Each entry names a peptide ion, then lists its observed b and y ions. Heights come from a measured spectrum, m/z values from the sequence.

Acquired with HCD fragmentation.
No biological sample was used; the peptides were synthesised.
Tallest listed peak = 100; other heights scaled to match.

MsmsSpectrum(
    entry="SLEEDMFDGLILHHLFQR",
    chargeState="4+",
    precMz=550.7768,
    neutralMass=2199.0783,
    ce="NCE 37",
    x=[700.39, 837.45, 201.12, 419.23, 950.53, 617.36, 563.33, 532.31, 175.12, 450.25, 450.25, 674.88, 350.70, 748.41, 475.77, 574.24, 330.17],
    y=[100, 89, 65, 60, 60, 51, 43, 39, 34, 34, 34, 34, 27, 26, 24, 15, 14],
    label=["y5+", "y6+", "b2+", "y6++", "y7+", "y10++", "y4+", "y8++", "y1+", "y3+", "y11+++", "y11++", "y5++", "y12++", "y7++", "b5+", "b3+"]
)

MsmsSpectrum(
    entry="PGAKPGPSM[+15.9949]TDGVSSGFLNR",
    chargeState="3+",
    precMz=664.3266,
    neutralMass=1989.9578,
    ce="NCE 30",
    x=[780.40, 693.37, 528.24, 936.49, 819.38, 226.12, 606.34, 354.21, 947.46, 155.08, 1051.52, 420.21, 556.76, 175.12, 1152.56, 879.47, 289.16, 402.25, 839.41, 508.29, 883.43, 470.73, 940.46, 1112.50, 649.81, 549.31],
    y=[100, 37, 31, 26, 26, 24, 23, 17, 16, 16, 15, 14, 13, 13, 11, 10, 8, 7, 7, 6, 6, 5, 5, 5, 5, 4],
    label=["y7+", "y6+", "b11++", "y9+", "y16++", "b3+", "y5+", "b4+", "y19++", "b2+", "y10+", "b9++", "b12++", "y1+", "y11+", "y8+", "y2+", "y3+", "b9+", "b6+", "y17++", "b10++", "b10+", "b12+", "b14++", "y4+"]
)

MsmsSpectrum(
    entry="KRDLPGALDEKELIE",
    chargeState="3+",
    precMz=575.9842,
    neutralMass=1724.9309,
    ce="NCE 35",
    x=[148.06, 733.40, 676.86, 738.43, 369.72, 513.31, 261.14, 612.34, 667.39, 483.77, 426.26, 400.23, 966.54, 548.29, 875.44, 1095.58, 789.95, 851.51, 334.20, 305.69, 631.37, 760.41, 610.37, 285.20, 799.43, 988.52, 257.16, 1116.58, 200.62, 607.32],
    y=[100, 72, 69, 64, 62, 30, 24, 22, 21, 21, 18, 16, 16, 15, 15, 12, 11, 10, 10, 9, 8, 8, 4, 4, 3, 3, 3, 2, 2, 2],
    label=["y1+", "b13++", "b12++", "b7+", "b7++", "b4+", "y2+", "b11++", "b6+", "b9++", "b8++", "b3+", "b9+", "b10++", "y7+", "b10+", "b14++", "b8+", "b6++", "b5++", "y5+", "y6+", "b5+", "b2+", "y14++", "y8+", "b4++", "y10+", "b3++", "y11++"]
)

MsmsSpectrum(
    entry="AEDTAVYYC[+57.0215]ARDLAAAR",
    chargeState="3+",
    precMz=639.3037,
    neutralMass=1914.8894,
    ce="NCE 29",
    x=[858.41, 665.32, 714.86, 750.37, 800.90, 201.09, 583.79, 316.11, 417.16, 488.20, 501.31, 502.26, 922.93, 175.12, 587.27, 422.24, 616.34, 388.23, 317.19, 386.72, 246.16],
    y=[100, 88, 88, 55, 39, 30, 22, 13, 8, 8, 7, 5, 4, 4, 3, 1, 1, 1, 1, 1, 1],
    label=["y15++", "y11++", "y12++", "y13++", "y14++", "b2+", "y10++", "b3+", "b4+", "b5+", "y5+", "y9++", "y16++", "y1+", "b6+", "y8++", "y6+", "y4+", "y3+", "y7++", "y2+"]
)

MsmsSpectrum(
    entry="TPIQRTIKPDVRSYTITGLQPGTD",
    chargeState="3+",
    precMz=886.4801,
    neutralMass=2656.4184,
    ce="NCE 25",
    x=[1135.14, 389.17, 1071.11, 1014.57, 235.09, 935.53, 1150.66, 986.05, 517.23, 1212.17, 292.11, 828.47, 575.83, 703.42, 878.99, 1507.78, 788.38, 134.04],
    y=[100, 52, 14, 3, 3, 3, 3, 3, 2, 2, 1, 1, 1, 1, 1, 1, 1, 1],
    label=["b20++", "y4+", "b19++", "b18++", "y2+", "b16++", "b10+", "b17++", "y5+", "b22++", "y3+", "b14++", "b10++", "b12++", "b15++", "y14+", "y8+", "y1+"]
)

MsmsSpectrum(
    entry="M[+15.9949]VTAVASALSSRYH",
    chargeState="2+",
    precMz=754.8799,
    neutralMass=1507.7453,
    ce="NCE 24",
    x=[991.50, 920.46, 419.20, 649.31, 518.26, 1161.60, 1262.65, 1090.56, 631.83, 156.08, 762.39, 247.11, 1353.68, 348.16, 589.30, 833.43, 319.14, 562.27],
    y=[100, 73, 41, 41, 40, 38, 37, 36, 35, 34, 34, 31, 27, 26, 24, 23, 15, 12],
    label=["y9+", "y8+", "b4+", "y5+", "b5+", "y11+", "y12+", "y10+", "y12++", "y1+", "y6+", "b2+", "b13+", "b3+", "b6+", "y7+", "y2+", "y4+"]
)

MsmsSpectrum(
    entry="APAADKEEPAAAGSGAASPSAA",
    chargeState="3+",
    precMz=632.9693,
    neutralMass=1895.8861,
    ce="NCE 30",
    x=[345.18, 697.83, 662.31, 733.35, 776.87, 161.09, 526.26, 812.38, 561.77, 169.10, 240.13, 490.74, 1051.51, 311.17, 590.29, 432.21, 980.47, 1122.54, 426.20, 455.22, 248.12, 683.34, 1179.56, 909.43, 554.29, 1394.65, 631.30, 1266.60, 1323.62],
    y=[100, 70, 48, 44, 40, 39, 39, 35, 30, 29, 23, 22, 20, 17, 16, 15, 14, 13, 10, 10, 8, 7, 5, 5, 4, 4, 3, 3, 3],
    label=["y4+", "b16++", "b15++", "b17++", "b18++", "y2+", "b11++", "b8+", "b12++", "b2+", "b3+", "b10++", "b11+", "b4+", "b13++", "y5+", "b10+", "b12+", "b5+", "b9++", "y3+", "b7+", "b13+", "b9+", "b6+", "b16+", "y8+", "b14+", "b15+"]
)

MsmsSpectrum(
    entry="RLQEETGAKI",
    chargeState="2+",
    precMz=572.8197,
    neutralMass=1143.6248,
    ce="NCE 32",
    x=[885.44, 814.41, 260.20, 656.34, 757.38, 1013.54, 527.29, 489.30, 398.25, 388.26, 331.23, 132.10, 507.27, 618.35, 270.19, 379.20, 443.22, 328.67, 988.53, 747.39, 407.71, 875.45],
    y=[100, 28, 23, 13, 9, 6, 5, 4, 3, 3, 2, 2, 2, 1, 1, 1, 1, 1, 1, 1, 1, 1],
    label=["b8+", "b7+", "y2+", "b5+", "b6+", "b9+", "b4+", "y5+", "b3+", "y4+", "y3+", "y1+", "b9++", "y6+", "b2+", "b6++", "b8++", "b5++", "y9+", "y7+", "b7++", "y8+"]
)